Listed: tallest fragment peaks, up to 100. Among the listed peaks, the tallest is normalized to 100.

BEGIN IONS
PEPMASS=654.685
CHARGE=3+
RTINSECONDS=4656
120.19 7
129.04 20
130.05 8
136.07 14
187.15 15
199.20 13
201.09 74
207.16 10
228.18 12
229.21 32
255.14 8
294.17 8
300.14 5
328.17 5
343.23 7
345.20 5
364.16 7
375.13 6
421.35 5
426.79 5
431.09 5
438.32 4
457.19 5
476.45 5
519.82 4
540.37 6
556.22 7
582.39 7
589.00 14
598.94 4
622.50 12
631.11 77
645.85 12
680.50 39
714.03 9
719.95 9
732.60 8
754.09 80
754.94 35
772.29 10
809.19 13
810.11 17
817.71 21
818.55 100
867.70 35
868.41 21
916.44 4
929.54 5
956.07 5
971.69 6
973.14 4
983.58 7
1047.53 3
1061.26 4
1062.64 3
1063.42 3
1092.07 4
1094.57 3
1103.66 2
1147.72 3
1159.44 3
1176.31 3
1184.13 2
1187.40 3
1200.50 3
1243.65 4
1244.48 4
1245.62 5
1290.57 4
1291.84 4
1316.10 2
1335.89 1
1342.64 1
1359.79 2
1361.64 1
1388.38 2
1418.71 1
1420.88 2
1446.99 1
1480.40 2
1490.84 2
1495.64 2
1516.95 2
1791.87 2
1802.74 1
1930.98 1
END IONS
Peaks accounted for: y3 +APR 343.23; y4 +N 457.19; y6 +FQ 732.60; y9 2+ +FRQ 582.39; y10 2+ +P 631.11; y11 2+ +V 680.50; y12 2+ +F 754.09; y13 2+ +Q 817.71; y14 2+ +V 867.70; b2 +DI 229.21; b3 +V 328.17; y2-NH3 255.14; y10-NH3 1243.65; y10-NH3 2+ 622.50; b4-H2O 438.32; b8-NH3 929.54; a2 201.09; a3 300.14; y13-H2O 2+ or y13-NH3 2+ 809.19; immonium F 120.19
Proposed peptide: DIVQFVPFRQFQNAPR
Assignment confidence: high
Modifications: none; Explained intensity: 48%; Cleavages seen: 9 of 15; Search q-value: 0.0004; Order taken from the database: D1-I2, F8-Q10, F11-Q12, A14-R16

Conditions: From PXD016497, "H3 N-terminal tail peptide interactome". The analysed material came from Xenopus laevis. The protein sample was treated with trypsin for digestion. Instrument and fragmentation method: Orbitrap Fusion, HCD. MS2 resolution: low (0.5 m/z tolerance).